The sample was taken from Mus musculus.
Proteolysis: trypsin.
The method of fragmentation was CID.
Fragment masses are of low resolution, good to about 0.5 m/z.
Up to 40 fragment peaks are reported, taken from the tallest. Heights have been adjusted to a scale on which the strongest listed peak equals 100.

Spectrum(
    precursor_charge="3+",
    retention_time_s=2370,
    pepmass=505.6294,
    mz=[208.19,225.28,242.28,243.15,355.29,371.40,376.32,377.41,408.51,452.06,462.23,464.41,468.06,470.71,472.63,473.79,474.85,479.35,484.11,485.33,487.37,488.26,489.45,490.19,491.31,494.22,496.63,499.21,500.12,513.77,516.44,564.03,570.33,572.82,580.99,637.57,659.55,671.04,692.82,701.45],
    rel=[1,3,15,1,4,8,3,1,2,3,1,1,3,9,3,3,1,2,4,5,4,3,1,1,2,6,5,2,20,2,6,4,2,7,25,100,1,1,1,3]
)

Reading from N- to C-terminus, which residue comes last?
Arginine, R.

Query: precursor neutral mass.
1513.866 Da, calculated as (m/z − 1.00728) × 3.

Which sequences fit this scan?
LQIEESSK[TMT6plex]PVR
Conf.: confident, 99%

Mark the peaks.
637.57 y9++
580.99 y8++
500.12 prec-H2O+++
242.28 b2
371.40 y3
516.44 y7++
355.29 b3
452.06 y6++
225.28 b2-NH3
701.45 y10++

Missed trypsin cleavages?
No site was missed.